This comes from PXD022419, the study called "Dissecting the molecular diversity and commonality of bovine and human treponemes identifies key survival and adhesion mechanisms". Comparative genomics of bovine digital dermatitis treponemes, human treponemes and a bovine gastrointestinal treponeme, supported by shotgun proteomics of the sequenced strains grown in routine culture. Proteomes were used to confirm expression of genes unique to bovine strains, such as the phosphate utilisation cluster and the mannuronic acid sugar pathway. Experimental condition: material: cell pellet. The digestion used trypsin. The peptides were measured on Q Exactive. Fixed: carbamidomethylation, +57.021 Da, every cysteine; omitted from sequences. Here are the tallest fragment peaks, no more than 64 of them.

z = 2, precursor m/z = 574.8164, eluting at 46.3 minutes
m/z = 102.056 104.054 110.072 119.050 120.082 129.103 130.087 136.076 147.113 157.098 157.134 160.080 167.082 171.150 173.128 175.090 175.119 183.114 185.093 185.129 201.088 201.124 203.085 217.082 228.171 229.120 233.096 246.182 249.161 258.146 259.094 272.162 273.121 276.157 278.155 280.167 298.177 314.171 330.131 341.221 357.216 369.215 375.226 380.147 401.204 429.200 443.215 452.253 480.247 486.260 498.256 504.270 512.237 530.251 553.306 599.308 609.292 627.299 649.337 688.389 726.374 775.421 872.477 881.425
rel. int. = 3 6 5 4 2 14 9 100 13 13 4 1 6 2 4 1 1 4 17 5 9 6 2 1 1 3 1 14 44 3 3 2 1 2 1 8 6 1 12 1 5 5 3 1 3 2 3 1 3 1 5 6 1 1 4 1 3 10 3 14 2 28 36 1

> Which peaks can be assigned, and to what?
  102.056 E immonium
  129.103 y1-H2O
  130.087 y1-NH3
  136.076 Y immonium
  147.113 y1
  157.098 int. PS-CO
  157.134 int. IA-CO
  167.082 int. PS-H2O
  173.128 int. SI-CO
  183.114 int. SI-H2O
  185.093 int. PS
  185.129 int. IA
  201.088 int. AE
  201.124 int. SI
  228.171 y2-H2O
  229.120 int. EV
  246.182 y2
  249.161 a2
  259.094 int. EE
  272.162 int. SIA
  280.167 int. LPS-H2O
  298.177 int. LPS
  314.171 int. IAE
  330.131 int. AEE
  357.216 y3-H2O
  369.215 int. PSIA
  375.226 y3
  401.204 int. SIAE
  429.200 int. AEEV
  443.215 int. IAEE
  486.260 y4-H2O
  498.256 int. PSIAE
  504.270 y4
  627.299 int. PSIAEE
  688.389 y6
  775.421 y7
  872.477 y8

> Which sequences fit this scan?
YLPSIAEEVK - 0.99

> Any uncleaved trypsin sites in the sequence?
Missed sites: 0.